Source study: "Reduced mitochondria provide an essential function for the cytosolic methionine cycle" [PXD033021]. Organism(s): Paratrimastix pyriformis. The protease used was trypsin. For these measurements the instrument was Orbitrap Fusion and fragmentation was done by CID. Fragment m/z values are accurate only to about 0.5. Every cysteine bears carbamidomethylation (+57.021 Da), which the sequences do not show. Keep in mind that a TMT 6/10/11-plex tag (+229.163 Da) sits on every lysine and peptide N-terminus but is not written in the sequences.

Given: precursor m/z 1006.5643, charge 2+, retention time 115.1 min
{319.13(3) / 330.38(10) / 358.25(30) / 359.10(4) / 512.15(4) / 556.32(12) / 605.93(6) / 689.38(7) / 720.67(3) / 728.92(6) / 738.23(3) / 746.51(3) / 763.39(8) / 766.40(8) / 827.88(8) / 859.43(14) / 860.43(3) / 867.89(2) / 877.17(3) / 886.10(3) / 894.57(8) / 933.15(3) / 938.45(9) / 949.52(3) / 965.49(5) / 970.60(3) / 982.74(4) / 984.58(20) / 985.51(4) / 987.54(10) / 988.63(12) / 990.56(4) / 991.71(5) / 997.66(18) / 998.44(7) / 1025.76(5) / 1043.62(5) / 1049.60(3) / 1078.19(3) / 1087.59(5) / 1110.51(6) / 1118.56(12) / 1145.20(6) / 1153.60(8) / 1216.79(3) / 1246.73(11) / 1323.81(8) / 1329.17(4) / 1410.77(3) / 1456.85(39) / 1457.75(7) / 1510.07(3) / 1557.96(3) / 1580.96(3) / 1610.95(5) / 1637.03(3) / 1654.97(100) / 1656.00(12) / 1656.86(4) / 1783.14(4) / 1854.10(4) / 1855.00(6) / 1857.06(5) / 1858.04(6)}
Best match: QPTPIQMQGLSVALSGR - 99%
Elemental formula: C84[13C]4H151N24[15N]O26S | Monoisotopic mass: 2011.1087 Da | Error: +2.6 ppm | Share of listed intensity explained: 61% | Cleavages seen: 11 of 16 | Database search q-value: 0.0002 | Residues whose order the peaks leave open: P4-I5, G9-L10, V12-A13, S15-R17
Fragment matches:
- y3, 319.13
- a1, 330.38
- b1, 358.25
- b1 isotope, 359.10
- b3, 556.32
- y7, 689.38
- y14++, 728.92
- b5, 766.40
- y16++, 827.88
- y9, 859.43
- y9 isotope, 860.43
- b6, 894.57
- y10-NH3, 970.60
- y10, 987.54
- y11, 1118.56
- b8, 1153.60
- y12, 1246.73
- b10, 1323.81
- b11, 1410.77
- y14, 1456.85
- y14 isotope, 1457.75
- y15, 1557.96
- b13, 1580.96
- y16, 1654.97
- y16 isotope, 1656.00